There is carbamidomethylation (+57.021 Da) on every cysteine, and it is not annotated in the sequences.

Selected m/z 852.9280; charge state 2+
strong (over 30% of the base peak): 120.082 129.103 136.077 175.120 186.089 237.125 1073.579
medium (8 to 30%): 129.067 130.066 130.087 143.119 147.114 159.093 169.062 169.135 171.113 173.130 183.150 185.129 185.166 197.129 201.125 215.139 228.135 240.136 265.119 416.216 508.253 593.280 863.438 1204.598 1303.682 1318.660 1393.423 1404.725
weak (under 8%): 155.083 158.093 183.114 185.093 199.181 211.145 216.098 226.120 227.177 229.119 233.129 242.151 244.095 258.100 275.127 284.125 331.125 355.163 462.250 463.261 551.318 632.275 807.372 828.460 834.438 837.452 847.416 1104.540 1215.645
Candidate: GISENMPINQLAFDR
Est. probability: 0.99
Other possibilities: nothing close
Formula: C73H117N21O24S; Precursor mass error: +6.6 ppm; Matched intensity: 31%; Bonds covered: 6 of 14; Observed mass: 1703.841 Da
Peaks accounted for: 120.082: Imm-F; 143.119: a2; 158.093: y1-NH3; 171.113: b2; 175.120: y1; 240.136: b3-H2O; 331.125: int(SEN); 508.253: y4; 632.275: b6; 863.438: y7; 1073.579: y9; 1318.660: y11

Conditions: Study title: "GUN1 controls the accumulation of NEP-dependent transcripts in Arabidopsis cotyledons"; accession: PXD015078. Sample origin: Arabidopsis thaliana. Conditions of this sample: strain: Col-0; genotype: wild type; material: seedlings (cotyledons); treatment: lincomycin; time: 6 days after sowing; extract: soluble protein fraction. The sample was digested using trypsin. Measured on Q Exactive.